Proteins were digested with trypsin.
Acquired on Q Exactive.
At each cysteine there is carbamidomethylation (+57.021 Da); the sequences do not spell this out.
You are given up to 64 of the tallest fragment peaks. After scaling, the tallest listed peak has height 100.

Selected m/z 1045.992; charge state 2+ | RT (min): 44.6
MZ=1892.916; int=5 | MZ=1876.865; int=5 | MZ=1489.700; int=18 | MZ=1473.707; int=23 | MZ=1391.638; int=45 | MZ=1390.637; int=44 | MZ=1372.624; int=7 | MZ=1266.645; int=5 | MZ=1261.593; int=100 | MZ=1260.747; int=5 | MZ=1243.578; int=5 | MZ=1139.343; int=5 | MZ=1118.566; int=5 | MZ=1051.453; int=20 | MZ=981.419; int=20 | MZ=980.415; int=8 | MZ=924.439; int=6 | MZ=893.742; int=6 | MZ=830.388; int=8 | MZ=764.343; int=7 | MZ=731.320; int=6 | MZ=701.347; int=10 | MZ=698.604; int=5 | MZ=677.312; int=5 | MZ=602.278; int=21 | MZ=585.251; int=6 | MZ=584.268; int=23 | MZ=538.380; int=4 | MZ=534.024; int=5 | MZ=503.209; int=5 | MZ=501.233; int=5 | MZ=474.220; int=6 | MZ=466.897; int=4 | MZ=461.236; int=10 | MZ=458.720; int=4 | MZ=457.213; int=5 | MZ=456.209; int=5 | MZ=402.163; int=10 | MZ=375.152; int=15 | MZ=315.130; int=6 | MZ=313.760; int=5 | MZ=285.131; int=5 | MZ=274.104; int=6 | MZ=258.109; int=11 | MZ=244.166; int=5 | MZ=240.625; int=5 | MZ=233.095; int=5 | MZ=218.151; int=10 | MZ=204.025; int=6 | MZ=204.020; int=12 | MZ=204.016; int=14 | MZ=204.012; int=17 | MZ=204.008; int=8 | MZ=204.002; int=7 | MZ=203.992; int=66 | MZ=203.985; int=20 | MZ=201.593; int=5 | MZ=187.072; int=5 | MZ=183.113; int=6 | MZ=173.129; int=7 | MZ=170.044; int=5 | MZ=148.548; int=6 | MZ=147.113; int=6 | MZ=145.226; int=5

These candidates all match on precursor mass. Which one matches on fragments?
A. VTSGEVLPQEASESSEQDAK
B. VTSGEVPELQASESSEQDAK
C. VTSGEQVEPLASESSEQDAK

C, that is, VTSGEQVEPLASESSEQDAK.

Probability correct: 99%
Labelled peaks: 147.113 [y1+], 173.129 [a2+], 183.113 [b2-H2O+], 187.072 [internal GE], 218.151 [y2+], 258.109 [internal EQ], 274.104 [internal SGE], 315.130 [internal GEQ], 375.152 [internal TSGE], 402.163 [internal SGEQ], 456.209 [b5-H2O+], 461.236 [y4+], 474.220 [b5+], 584.268 [b6-H2O+], 585.251 [b6-NH3+], 602.278 [b6+], 677.312 [y6+], 701.347 [b7+], 764.343 [y7+], 830.388 [b8+], 980.415 [y9+], 1051.453 [y10+], 1243.578 [y12-H2O+], 1261.593 [y12+], 1372.624 [y13-H2O+], 1390.637 [y13+], 1391.638 [y13+ 13C], 1489.700 [y14+]